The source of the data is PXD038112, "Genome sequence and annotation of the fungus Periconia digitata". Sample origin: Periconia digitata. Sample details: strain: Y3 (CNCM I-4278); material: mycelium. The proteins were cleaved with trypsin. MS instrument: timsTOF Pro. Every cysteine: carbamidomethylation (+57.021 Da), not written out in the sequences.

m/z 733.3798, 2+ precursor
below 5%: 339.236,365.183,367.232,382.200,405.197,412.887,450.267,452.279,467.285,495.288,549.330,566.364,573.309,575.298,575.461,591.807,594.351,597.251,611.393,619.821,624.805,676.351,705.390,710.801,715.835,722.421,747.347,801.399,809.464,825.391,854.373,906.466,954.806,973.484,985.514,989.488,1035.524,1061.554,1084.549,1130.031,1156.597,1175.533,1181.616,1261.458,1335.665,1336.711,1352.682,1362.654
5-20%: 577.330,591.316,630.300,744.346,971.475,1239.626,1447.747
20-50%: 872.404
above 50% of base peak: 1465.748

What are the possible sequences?
  LNGPLVQNPQEEK (99%)

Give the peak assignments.
365.183 b4-NH3 | 367.232 int GPLV | 382.200 b4 | 405.197 y3 | 495.288 b5 | 566.364 a6 | 577.330 b6-NH3 | 591.316 y10²⁺ | 594.351 b6 | 619.821 y11²⁺ | 630.300 y5 | 705.390 b7-NH3 | 722.421 b7 | 744.346 y6 | 872.404 y7 | 971.475 y8 | 1061.554 b10 | 1084.549 y9 | 1181.616 y10 | 1335.665 y12-NH3 | 1352.682 y12 | 1465.748 parent

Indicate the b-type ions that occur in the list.
b4, b5, b6, b7 and b10.